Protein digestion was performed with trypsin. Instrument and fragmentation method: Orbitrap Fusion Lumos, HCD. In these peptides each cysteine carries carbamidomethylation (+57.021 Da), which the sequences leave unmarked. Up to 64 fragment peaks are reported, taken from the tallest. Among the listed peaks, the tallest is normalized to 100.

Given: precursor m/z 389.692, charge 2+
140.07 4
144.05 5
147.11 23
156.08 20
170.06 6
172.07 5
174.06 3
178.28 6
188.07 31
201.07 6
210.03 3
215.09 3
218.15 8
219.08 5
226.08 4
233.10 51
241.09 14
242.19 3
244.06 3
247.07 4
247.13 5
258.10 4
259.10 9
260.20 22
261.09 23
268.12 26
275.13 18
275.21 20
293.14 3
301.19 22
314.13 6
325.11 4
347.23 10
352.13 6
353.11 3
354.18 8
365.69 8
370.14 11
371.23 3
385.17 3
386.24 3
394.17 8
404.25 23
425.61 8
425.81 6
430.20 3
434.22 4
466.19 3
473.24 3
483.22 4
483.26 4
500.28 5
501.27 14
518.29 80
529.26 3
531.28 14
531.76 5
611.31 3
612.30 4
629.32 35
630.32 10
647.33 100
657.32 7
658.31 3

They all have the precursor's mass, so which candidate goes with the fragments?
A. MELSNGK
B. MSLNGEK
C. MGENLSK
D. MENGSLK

Option D, MENGSLK.

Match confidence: almost certain, 99%
Ions assigned: y1 147.11 | int. NG 172.07 | a2 233.10 | int. NGS-H2O 241.09 | y2-H2O 242.19 | int. NGS 259.10 | y2 260.20 | b2 261.09 | y3 347.23 | y4-H2O 386.24 | y4 404.25 | y5-H2O 500.28 | y5-NH3 501.27 | y5 518.29 | y6-H2O 629.32 | y6 647.33